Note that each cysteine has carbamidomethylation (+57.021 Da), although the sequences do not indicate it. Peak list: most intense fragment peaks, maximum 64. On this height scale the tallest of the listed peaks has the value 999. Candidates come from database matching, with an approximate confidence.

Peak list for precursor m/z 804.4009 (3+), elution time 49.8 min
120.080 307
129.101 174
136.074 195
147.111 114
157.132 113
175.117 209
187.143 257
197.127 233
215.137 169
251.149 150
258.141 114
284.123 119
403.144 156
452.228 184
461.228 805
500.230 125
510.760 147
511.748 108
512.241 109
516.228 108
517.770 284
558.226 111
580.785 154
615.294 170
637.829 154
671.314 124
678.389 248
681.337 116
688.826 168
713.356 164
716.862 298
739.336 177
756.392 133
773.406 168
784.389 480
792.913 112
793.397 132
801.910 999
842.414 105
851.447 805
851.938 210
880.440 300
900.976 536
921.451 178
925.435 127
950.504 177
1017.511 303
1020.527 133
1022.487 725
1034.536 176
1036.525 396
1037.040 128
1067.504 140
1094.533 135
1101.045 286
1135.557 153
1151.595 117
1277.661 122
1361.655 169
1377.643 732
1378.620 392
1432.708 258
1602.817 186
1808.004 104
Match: HSDAFLLHLPADVENFSELEK (prob. 90%)
PTMs: none; Chemical formula: C109H163N27O35; Mass error: +0.2 ppm; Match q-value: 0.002; Observed mass: 2410.181 Da; Stretches of unproven order: H1-D3, A4-F5, P10-D12, V13-E20
Annotated peaks:
120.080 307 F immonium
129.101 174 y1-H2O
136.074 195 none
147.111 114 y1
157.132 113 none
175.117 209 none
187.143 257 none
197.127 233 none
215.137 169 none
251.149 150 none
258.141 114 y2-H2O
284.123 119 internal PAD
403.144 156 none
452.228 184 b8-H2O++
461.228 805 b8++
500.230 125 none
510.760 147 none
511.748 108 none
512.241 109 none
516.228 108 none
517.770 284 b9++
558.226 111 b5
580.785 154 none
615.294 170 none
637.829 154 none
671.314 124 b6
678.389 248 none
681.337 116 none
688.826 168 none
713.356 164 none
716.862 298 none
739.336 177 none
756.392 133 none
773.406 168 none
784.389 480 b7
792.913 112 none
793.397 132 none
801.910 999 none
842.414 105 none
851.447 805 none
851.938 210 none
880.440 300 none
900.976 536 none
921.451 178 b8
925.435 127 none
950.504 177 none
1017.511 303 none
1020.527 133 none
1022.487 725 none
1034.536 176 b9
1036.525 396 y18++
1037.040 128 none
1067.504 140 none
1094.533 135 y9
1101.045 286 none
1135.557 153 none
1151.595 117 none
1277.661 122 none
1361.655 169 none
1377.643 732 y12
1378.620 392 none
1432.708 258 none
1602.817 186 none
1808.004 104 none

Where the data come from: Proteins were digested with trypsin. These are HCD spectra acquired on Orbitrap Exploris 480.